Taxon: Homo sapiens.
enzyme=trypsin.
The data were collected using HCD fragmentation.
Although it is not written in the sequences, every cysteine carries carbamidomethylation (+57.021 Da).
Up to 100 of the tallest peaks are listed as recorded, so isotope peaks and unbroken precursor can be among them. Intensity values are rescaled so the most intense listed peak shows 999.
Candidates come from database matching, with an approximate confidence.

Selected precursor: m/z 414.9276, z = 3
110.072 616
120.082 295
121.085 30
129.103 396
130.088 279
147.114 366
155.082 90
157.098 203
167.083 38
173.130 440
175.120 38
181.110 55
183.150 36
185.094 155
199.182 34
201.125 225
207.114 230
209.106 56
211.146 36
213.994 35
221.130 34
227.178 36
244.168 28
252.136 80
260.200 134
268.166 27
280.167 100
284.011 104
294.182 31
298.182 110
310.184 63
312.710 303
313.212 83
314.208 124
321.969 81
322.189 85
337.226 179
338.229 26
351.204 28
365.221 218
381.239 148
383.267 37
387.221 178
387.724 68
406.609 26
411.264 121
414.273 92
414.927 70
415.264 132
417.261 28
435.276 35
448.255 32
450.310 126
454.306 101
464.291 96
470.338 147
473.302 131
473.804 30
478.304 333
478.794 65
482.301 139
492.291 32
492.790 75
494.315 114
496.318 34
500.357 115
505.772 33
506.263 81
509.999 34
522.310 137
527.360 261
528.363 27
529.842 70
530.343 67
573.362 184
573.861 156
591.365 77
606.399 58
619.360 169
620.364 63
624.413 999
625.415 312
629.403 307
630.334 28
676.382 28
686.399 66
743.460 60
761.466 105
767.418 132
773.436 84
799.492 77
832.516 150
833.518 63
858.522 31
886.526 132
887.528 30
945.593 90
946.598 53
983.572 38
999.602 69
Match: PSLLAHPGPLLK, 0.99
Calculated monoisotopic mass: 1241.7496 Da | Precursor mass error: +9.1 ppm | Share of listed intensity explained: 73% | Organism: Homo sapiens | Stretches of unproven order: P9-L10
Ion assignments: 147.11 is y1; 260.20 is y2; 470.34 is y4; 527.36 is y5; 624.41 is y6; 312.71 is y6^2; 761.47 is y7; 381.24 is y7^2; 832.52 is y8; 945.59 is y9; 473.30 is y9^2; 529.84 is y10^2; 573.36 is y11^2; 185.09 is b2; 298.18 is b3; 411.26 is b4; 482.30 is b5; 619.36 is b6; 310.18 is b6^2; 773.44 is b8; 387.22 is b8^2; 983.57 is b10; 492.29 is b10^2; 129.10 is y1-H2O; 130.09 is y1-NH3; 167.08 is b2-H2O; 280.17 is b3-H2O; 464.29 is b5-H2O; 157.10 is a2; 383.27 is a4; 454.31 is a5; 591.37 is a6; 414.93 is prec^3; 155.08 is int PG; 173.13 is int SL-CO; 181.11 is int AH-CO; 183.15 is int PL-CO; 199.18 is int LL-CO; 201.13 is int SL; 209.11 is int AH; 211.15 is int PL; 227.18 is int LL; 252.14 is int PGP; 268.17 is int GPL; 314.21 is int SLL; 322.19 is int LAH; 365.22 is int PGPL; 435.28 is int LLAH; 478.30 is int PGPLL; 110.07 is Imm-H; 313.21 is y6^2 13C; 387.72 is b8^2 13C; 473.80 is y9^2 13C; 528.36 is y5 13C; 530.34 is y10^2 13C; 573.86 is y11^2 13C; 620.36 is b6 13C; 625.42 is y6 13C; 833.52 is y8 13C; 946.60 is y9 13C